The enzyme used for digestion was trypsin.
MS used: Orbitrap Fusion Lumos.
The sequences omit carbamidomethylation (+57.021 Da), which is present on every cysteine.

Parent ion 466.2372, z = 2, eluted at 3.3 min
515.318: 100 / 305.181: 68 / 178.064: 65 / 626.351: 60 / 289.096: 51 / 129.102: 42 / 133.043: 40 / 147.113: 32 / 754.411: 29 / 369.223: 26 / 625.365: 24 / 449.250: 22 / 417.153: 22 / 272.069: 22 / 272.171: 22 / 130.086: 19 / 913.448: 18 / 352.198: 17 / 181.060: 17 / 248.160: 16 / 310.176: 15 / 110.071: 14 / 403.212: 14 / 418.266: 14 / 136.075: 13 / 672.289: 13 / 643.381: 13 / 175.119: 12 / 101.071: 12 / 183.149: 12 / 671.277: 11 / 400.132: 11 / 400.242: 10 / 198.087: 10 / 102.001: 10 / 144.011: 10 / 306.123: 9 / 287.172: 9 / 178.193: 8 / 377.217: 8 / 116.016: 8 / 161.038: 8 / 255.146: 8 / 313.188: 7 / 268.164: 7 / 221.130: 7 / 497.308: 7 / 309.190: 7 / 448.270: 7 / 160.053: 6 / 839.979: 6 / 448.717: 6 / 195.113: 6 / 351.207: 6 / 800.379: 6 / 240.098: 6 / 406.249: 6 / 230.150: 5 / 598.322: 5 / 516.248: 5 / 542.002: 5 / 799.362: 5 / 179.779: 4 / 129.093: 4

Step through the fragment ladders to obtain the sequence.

The 2+ precursor at m/z 466.2372 corresponds to a neutral mass of 930.460 Da.

Reading from the C-terminal end, the y series starts at water plus a proton (19.018):
y1 147.113: +128.095 = K
y2 248.160: +101.047 = T
y3 305.181: +57.021 = G
y4 418.266: +113.085 = L/I
y5 515.318: +97.052 = P
y6 643.381: +128.063 = Q
Going from the last y ion to the whole peptide (MH+): 288.09 = possibly C(+57.02) + Q

b series, N-terminal residue first, counted from a proton (1.007):
b2 289.096: +288.089 = possibly C(+57.02) + Q
b3 417.153: +128.057 = Q

Combined: <gap 288.089>QPLGTK. These steps give only the mass of each gap. Each L may be isoleucine.

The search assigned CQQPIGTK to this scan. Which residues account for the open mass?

C[+57.0215]Q accounts for the 288.089 gap (calc. 288.089).
Calculated mass 930.459 Da; observed 930.460 Da.

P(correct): 0.99
Peak identities: immonium Q (101.071); y1-H2O (129.102); y1-NH3 (130.086); a1 (133.043); y1 (147.113); y2-H2O (230.150); y2 (248.160); internal PIG (268.164); b2-NH3 (272.069); y3-H2O (287.172); b2 (289.096); y3 (305.181); y6-H2O++ (313.188); y7-H2O++ (377.217); b3-NH3 (400.132); b3 (417.153); y4 (418.266); y5-H2O (497.308); y5 (515.318); y6-H2O (625.365); y6-NH3 (626.351); y6 (643.381); y7-NH3 (754.411)